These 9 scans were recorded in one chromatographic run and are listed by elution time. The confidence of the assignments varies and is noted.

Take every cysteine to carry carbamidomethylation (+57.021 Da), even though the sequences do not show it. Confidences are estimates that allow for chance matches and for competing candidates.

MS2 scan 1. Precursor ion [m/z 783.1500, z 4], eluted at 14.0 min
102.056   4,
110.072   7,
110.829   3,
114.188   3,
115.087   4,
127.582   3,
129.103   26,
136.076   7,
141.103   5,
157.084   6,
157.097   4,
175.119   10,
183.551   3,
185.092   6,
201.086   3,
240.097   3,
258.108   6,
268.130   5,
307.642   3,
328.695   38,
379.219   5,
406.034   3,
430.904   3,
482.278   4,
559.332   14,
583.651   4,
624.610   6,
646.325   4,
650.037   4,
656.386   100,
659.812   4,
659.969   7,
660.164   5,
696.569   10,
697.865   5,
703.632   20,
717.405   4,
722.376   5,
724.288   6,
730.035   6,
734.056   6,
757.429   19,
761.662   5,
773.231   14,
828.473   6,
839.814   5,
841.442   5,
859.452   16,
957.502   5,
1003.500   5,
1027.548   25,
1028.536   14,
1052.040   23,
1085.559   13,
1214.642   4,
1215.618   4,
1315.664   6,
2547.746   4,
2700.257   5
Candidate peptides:
- KKEVDATSPAPSTSSTVKTEGAEATPGAQKR, highly likely
Chemical formula: C130H221N39O50
Calculated mass: 3128.5949 Da
Precursor mass error: -7.7 ppm
Matched intensity: 65%
Residues the ladder does not order: E3-S8, P9-A10, S12-V17, T19-E20, G27-K30
Annotated peaks: Imm-E at 102.056, b2 2+ at 129.103, internal SP-CO at 157.097, y1 at 175.119, internal SP at 185.092, internal AE at 201.086, internal EGA-H2O at 240.097, internal EGA at 258.108, y6 2+ at 328.695, y7 2+ at 379.219, y5 at 559.332, y6 at 656.386, y14 2+ at 722.376, y7 at 757.429, y8 at 828.473, b8-H2O at 841.442, b8 at 859.452, y9 at 957.502, y20 2+ at 1003.500, b10 at 1027.548, y10 at 1028.536, y21 2+ at 1052.040, y11 at 1085.559, y13 at 1315.664

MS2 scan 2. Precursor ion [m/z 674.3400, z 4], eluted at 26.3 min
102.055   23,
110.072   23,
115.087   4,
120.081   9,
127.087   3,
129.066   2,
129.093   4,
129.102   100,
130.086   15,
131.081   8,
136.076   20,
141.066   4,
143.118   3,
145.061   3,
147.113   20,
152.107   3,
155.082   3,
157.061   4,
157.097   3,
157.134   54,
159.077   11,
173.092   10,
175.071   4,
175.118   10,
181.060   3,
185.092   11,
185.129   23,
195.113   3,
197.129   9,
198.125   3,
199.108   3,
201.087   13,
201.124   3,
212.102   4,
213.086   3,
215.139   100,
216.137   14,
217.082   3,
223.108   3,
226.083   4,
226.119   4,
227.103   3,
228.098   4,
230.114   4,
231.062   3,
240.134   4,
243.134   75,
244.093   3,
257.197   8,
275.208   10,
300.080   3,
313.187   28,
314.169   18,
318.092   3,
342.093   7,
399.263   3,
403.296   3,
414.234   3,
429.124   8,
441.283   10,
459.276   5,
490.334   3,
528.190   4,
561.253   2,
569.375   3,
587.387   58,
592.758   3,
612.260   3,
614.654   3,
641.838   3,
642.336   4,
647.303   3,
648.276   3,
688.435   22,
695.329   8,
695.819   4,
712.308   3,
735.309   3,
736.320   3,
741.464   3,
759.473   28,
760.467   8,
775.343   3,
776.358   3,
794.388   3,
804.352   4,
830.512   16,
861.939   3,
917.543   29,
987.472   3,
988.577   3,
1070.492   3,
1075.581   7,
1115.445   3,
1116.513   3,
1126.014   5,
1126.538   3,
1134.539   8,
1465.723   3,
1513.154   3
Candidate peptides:
- LEAIEDDSVKETDSSSASAATPSKKK, almost certain
Chemical formula: C111H188N30O47
Calculated mass: 2693.3243 Da
Precursor mass error: +2.4 ppm
Matched intensity: 75%
Residues the ladder does not order: L1-E2, E5-V9, K10-E11, T12-S16
Annotated peaks: Imm-E at 102.055, y1-H2O at 129.102, y1-NH3 at 130.086, internal SA-CO at 131.081, internal SA-H2O at 141.066, y1 at 147.113, internal AT-H2O at 155.082, internal SS-H2O at 157.061, internal PS-CO at 157.097, internal AI-CO at 157.134, internal SA at 159.077, internal AT at 173.092, internal SS at 175.071, internal PS at 185.092, internal AI at 185.129, internal TP at 199.108, internal EA at 201.087, internal ASA-H2O at 212.102, a2 at 215.139, internal TD at 217.082, internal ASA at 230.114, internal DD at 231.062, b2 at 243.134, y2-H2O at 257.197, y2 at 275.208, internal DDS-H2O at 300.080, internal PSK at 313.187, b3 at 314.169, internal DDS at 318.092, y3 at 403.296, internal TPSK at 414.234, internal PSKK at 441.283, y9 2+ at 459.276, y4 at 490.334, y5-H2O at 569.375, y5 at 587.387, y6 at 688.435, y7-H2O at 741.464, y7 at 759.473, y23 3+ at 794.388, y8 at 830.512, y17 2+ at 861.939, y9 at 917.543, y10 at 988.577, y22-NH3 2+ at 1126.014, y22 2+ at 1134.539, y15 at 1465.723

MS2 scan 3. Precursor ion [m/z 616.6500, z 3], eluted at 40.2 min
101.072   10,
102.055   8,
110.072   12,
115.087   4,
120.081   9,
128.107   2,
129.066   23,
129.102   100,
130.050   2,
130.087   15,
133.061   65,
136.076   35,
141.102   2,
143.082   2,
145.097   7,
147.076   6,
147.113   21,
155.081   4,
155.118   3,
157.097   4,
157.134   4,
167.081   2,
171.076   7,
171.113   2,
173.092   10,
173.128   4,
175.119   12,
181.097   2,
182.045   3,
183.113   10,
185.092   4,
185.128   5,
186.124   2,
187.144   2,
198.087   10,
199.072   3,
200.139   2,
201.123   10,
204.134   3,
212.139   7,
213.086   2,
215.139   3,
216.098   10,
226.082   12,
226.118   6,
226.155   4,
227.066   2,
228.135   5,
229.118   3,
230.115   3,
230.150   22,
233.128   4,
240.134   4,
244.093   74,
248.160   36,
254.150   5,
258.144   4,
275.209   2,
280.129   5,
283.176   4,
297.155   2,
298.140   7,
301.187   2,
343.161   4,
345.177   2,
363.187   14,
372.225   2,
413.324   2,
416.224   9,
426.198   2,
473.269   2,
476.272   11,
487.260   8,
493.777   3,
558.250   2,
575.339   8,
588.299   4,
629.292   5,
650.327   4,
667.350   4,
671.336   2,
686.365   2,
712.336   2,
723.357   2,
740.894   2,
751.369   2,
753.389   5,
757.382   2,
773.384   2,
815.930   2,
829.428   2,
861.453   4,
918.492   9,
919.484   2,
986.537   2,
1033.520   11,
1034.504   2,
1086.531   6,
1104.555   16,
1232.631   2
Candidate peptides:
- N[Deamidated]QVTATKADGGTQVIDTK, more likely than not
- NQ[Deamidated]VTATKADGGTQVIDTK, less likely
Annotated peaks under the best match: Imm-Q at 101.072, y1-H2O at 129.102, y1-NH3 at 130.087, y1 at 147.113, y3-H2O 2+ at 173.092, a2 at 216.098, b2-H2O at 226.082, b2-NH3 at 227.066, y2-H2O at 230.150, b2 at 244.093, y2 at 248.160, internal ATK-H2O at 283.176, internal ATK at 301.187, b3 at 343.161, y3-H2O at 345.177, y3 at 363.187, internal ATKA at 372.225, b4-H2O at 426.198, y4 at 476.272, y5 at 575.339, y13 2+ at 667.350, y6-NH3 at 686.365, y15 2+ at 753.389, y9 at 918.492, y10 at 1033.520, y11-H2O at 1086.531, y11 at 1104.555

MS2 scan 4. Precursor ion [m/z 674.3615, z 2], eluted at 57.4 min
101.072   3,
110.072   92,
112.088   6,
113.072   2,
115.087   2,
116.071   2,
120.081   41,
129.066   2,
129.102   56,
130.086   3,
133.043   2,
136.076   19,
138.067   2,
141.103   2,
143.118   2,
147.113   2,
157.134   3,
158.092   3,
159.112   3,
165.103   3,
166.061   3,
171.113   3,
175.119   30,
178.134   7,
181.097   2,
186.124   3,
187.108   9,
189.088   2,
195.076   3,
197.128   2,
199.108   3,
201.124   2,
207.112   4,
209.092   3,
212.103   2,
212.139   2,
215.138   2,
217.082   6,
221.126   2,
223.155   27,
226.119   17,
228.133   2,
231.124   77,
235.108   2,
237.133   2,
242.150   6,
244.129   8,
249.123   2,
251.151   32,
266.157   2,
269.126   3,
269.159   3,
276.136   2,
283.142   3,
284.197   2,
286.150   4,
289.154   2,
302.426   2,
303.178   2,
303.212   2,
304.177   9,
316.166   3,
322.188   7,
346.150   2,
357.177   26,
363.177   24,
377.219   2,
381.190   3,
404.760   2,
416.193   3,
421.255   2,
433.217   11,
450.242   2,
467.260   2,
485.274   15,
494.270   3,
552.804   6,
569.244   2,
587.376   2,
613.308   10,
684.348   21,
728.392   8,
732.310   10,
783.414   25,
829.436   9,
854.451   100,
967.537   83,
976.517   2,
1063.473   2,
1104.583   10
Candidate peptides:
- DKHLAVAYFQR, almost certain
Chemical formula: C62H94N18O16
Calculated mass: 1346.7095 Da
Precursor mass error: -0.8 ppm
Matched intensity: 64%
Residues the ladder does not order: D1-K2
Annotated peaks: Imm-Q at 101.072, Imm-H at 110.072, Imm-R-NH3 at 112.088, Imm-F at 120.081, Imm-Y at 136.076, internal AV-CO at 143.118, y1-NH3 at 158.092, internal AV at 171.113, y1 at 175.119, internal AY-CO at 207.112, internal HL-CO at 223.155, b2-H2O at 226.119, internal AY at 235.108, internal AVA at 242.150, b2 at 244.129, internal HL at 251.151, internal FQ at 276.136, internal LAV at 284.197, y2-NH3 at 286.150, y2 at 303.178, internal HLA at 322.188, b3-H2O at 363.177, b3 at 381.190, internal HLAV at 421.255, y3-NH3 at 433.217, y3 at 450.242, b4 at 494.270, y9 2+ at 552.804, y4 at 613.308, y5 at 684.348, y6 at 783.414, y7 at 854.451, y8 at 967.537, y9 at 1104.583

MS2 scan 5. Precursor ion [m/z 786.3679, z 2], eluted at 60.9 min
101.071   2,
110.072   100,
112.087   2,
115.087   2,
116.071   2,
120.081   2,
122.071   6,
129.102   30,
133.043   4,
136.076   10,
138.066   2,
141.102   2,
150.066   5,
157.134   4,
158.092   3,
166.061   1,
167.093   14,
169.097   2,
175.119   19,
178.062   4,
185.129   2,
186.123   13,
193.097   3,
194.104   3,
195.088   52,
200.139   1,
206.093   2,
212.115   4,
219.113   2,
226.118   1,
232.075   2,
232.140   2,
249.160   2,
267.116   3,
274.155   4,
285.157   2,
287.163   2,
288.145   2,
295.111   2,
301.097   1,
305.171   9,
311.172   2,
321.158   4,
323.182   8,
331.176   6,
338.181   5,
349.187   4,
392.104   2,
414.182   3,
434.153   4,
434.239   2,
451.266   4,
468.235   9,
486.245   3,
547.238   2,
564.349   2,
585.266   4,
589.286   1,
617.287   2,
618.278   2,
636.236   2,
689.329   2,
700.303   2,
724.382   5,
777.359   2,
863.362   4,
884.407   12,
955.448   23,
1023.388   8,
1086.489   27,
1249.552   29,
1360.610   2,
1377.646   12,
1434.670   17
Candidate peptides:
- HGKYMACCLLYR, almost certain
Chemical formula: C68H106N20O17S3
Calculated mass: 1570.7207 Da
Precursor mass error: +0.4 ppm
Matched intensity: 76%
Residues the ladder does not order: none
Annotated peaks: Imm-H at 110.072, Imm-R-NH3 at 112.087, Imm-C(cam) at 133.043, Imm-Y at 136.076, y1-NH3 at 158.092, a2 at 167.093, y1 at 175.119, internal GK at 186.123, b2 at 195.088, internal AC at 232.075, internal YM-CO at 267.116, internal YM at 295.111, b3-H2O at 305.171, y2-NH3 at 321.158, b3 at 323.182, y2 at 338.181, internal GKY at 349.187, internal ACC at 392.104, internal CCL at 434.153, y3-NH3 at 434.239, y3 at 451.266, b4-H2O at 468.235, b4 at 486.245, internal CCLL at 547.238, y4 at 564.349, b5 at 617.287, y10 2+ at 689.329, y5 at 724.382, precursor-H2O 2+ at 777.359, y6 at 884.407, y7 at 955.448, y8 at 1086.489, y9 at 1249.552, y10-NH3 at 1360.610, y10 at 1377.646, y11 at 1434.670

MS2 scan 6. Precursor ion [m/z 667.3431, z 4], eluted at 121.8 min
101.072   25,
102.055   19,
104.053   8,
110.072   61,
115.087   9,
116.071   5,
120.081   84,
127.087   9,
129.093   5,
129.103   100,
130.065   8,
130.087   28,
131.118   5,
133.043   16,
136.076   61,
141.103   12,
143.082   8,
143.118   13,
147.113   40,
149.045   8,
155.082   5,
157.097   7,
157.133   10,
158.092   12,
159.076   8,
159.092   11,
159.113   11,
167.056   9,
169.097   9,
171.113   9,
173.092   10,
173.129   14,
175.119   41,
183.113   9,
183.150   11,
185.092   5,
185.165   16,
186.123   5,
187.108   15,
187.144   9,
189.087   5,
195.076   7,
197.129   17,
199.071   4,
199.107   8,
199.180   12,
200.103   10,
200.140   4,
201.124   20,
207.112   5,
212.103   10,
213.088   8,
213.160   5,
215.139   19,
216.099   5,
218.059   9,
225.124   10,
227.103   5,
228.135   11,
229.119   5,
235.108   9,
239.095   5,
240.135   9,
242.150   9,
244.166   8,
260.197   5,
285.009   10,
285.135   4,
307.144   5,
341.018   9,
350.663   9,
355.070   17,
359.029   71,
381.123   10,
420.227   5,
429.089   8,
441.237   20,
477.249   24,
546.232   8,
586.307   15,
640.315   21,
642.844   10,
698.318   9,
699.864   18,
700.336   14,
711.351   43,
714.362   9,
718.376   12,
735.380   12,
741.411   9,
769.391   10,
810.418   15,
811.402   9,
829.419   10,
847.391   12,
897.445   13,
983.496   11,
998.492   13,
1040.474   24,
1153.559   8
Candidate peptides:
- ERDKVLTAEELNAAQTSVAYGCIK, almost certain
Chemical formula: C113H188N32O40S
Calculated mass: 2665.3381 Da
Precursor mass error: +1.9 ppm
Matched intensity: 34%
Residues the ladder does not order: E1-E10, A14-Q15
Annotated peaks: Imm-Q at 101.072, a1 at 102.055, y1-H2O at 129.103, y1-NH3 at 130.087, Imm-C(cam) at 133.043, Imm-Y at 136.076, y1 at 147.113, y2 at 260.197, internal YGC at 381.123, y3 at 420.227, y4 at 477.249, b10 2+ at 586.307, y5 at 640.315, b11 2+ at 642.844, b12 2+ at 699.864, y6 at 711.351, b13 2+ at 735.380, y7 at 810.418, y8 at 897.445, y9 at 998.492

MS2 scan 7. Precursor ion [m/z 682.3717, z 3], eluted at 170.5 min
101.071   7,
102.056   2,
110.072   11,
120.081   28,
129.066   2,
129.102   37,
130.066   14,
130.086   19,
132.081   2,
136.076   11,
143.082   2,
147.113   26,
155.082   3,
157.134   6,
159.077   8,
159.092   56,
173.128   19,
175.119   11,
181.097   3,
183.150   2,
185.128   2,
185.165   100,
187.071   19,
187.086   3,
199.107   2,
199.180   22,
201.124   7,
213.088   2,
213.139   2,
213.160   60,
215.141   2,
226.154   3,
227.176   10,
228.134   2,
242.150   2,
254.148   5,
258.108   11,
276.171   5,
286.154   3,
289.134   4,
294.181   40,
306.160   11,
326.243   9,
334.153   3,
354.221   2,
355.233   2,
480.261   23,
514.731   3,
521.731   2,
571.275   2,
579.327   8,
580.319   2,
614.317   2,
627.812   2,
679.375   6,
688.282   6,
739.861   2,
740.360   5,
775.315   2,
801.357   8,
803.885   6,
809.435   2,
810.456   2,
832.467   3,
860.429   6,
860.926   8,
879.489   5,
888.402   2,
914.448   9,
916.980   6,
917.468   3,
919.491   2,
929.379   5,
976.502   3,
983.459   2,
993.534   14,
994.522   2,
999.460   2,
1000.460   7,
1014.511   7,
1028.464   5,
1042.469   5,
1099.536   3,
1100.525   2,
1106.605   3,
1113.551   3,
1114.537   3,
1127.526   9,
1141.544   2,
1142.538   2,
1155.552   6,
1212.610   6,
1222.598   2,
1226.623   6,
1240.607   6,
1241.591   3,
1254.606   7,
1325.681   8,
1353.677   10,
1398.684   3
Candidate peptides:
- VIIIQACRGDSPGVVWFK, almost certain
Chemical formula: C94H149N25O24S
Calculated mass: 2044.0928 Da
Precursor mass error: +0.2 ppm
Matched intensity: 59%
Residues the ladder does not order: V1-I2, A6-D10, P12-V14
Annotated peaks: Imm-Q at 101.071, Imm-F at 120.081, y1-H2O at 129.102, y1-NH3 at 130.086, y1 at 147.113, internal PG at 155.082, Imm-W at 159.092, a2 at 185.165, internal II-CO at 199.180, b2 at 213.160, internal II at 227.176, internal IQ at 242.150, internal PGV at 254.148, y2-H2O at 276.171, internal VW at 286.154, y2 at 294.181, internal WF-CO at 306.160, b3 at 326.243, internal WF at 334.153, internal IIQ at 355.233, y3 at 480.261, y4 at 579.327, y13 2+ at 739.861, y14 2+ at 803.885, y7 at 832.467, y15 2+ at 860.429, y15 2+ isotope at 860.926, y16 2+ at 916.980, y8 at 919.491

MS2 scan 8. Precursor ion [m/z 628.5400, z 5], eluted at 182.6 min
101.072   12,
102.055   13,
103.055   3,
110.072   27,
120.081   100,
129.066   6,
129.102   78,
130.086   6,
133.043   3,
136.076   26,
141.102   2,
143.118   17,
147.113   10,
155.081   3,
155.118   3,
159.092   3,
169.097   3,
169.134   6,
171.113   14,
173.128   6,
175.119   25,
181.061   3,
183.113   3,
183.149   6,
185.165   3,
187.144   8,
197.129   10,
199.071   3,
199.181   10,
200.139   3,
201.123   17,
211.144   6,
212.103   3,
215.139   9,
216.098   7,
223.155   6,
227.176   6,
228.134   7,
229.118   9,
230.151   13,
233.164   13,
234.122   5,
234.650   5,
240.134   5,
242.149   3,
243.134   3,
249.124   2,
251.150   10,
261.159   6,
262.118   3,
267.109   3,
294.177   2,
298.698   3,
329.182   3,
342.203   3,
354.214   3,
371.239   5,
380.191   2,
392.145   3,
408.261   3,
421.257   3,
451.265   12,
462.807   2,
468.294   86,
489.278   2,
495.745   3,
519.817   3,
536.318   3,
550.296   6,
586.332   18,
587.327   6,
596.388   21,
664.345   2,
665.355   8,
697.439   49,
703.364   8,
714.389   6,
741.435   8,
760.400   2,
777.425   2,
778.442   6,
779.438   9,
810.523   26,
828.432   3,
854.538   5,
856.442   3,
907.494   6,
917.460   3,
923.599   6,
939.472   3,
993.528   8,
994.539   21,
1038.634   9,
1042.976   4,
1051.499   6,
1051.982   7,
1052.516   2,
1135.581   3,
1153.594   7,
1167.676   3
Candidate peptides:
- IGILHENFQTLKAEDNFEDIITKPPVR picked at isotope +1, highly likely
- IGILHENFQTLKAEDN[Deamidated]FEDIITKPPVR, less likely
Chemical formula: C142H225N37O43
Calculated mass: 3136.6557 Da
Matched intensity: 60%
Residues the ladder does not order: I1-G2, I3-N7, F8-T10, L11-A13, E14-F17, P25-V26
Annotated peaks under the best match: Imm-Q at 101.072, Imm-E at 102.055, Imm-H at 110.072, Imm-F at 120.081, a2 at 143.118, internal PV-CO at 169.134, b2 at 171.113, y1 at 175.119, internal TL-CO at 187.144, internal PV at 197.129, internal IL-CO at 199.181, internal KA at 200.139, internal DI-CO at 201.123, internal TL at 215.139, internal LH-CO at 223.155, internal IL at 227.176, internal DI at 229.118, internal TK at 230.151, internal NF-CO at 234.122, y4 2+ at 234.650, internal LH at 251.150, internal NF at 262.118, internal HE at 267.109, y5 2+ at 298.698, internal KAE at 329.182, internal DII at 342.203, y3-NH3 at 354.214, y3 at 371.239, internal LHE at 380.191, internal FED at 392.145, internal GILH at 421.257, y4-NH3 at 451.265, y4 at 468.294, b13 3+ at 489.278, y9 2+ at 519.817, y5 at 596.388, y6 at 697.439, b7-NH3 at 760.400, b7 at 777.425, y7 at 810.523, y8 at 923.599, y9 at 1038.634, b10-H2O at 1135.581, b10 at 1153.594, y10 at 1167.676

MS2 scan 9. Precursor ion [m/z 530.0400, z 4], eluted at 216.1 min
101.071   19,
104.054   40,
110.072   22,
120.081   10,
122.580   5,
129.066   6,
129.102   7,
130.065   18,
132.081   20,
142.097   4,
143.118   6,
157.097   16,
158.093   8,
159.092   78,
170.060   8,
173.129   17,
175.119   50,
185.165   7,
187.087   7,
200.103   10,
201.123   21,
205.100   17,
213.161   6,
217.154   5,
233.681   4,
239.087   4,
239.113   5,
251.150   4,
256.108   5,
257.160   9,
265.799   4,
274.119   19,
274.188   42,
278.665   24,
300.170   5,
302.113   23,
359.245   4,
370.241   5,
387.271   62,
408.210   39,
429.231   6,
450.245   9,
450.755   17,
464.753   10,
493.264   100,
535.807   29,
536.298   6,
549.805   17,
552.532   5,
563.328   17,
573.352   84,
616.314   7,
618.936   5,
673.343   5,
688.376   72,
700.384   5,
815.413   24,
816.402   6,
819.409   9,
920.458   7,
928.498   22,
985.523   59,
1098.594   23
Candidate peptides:
- GAALHLHDIGIVTMDWLVR, almost certain
Chemical formula: C96H153N27O25S
Calculated mass: 2116.1252 Da
Precursor mass error: +2.7 ppm
Matched intensity: 80%
Residues the ladder does not order: G1-A2, L4-H5
Annotated peaks: a2 at 101.071, Imm-M at 104.054, Imm-H at 110.072, b2 at 129.066, y1-NH3 at 158.093, Imm-W at 159.092, internal VT-CO at 173.129, y1 at 175.119, internal IV-CO at 185.165, b3 at 200.103, internal VT at 201.123, internal IV at 213.161, internal LH at 251.150, y2-NH3 at 257.160, internal DW-CO at 274.119, y2 at 274.188, y4-NH3 2+ at 278.665, internal WL at 300.170, internal DW at 302.113, y3-NH3 at 370.241, y3 at 387.271, b8 2+ at 408.210, b5 at 450.245, b9 2+ at 464.753, b10 2+ at 493.264, b11 2+ at 549.805, b6 at 563.328, y4 at 573.352, y5 at 688.376, b7 at 700.384, b8 at 815.413, y6 at 819.409, y7 at 920.458, b9 at 928.498, b10 at 985.523, b11 at 1098.594

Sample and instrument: The sample was sourced from Homo sapiens. Protein digestion was performed with trypsin. For these spectra the fragmentation method was HCD.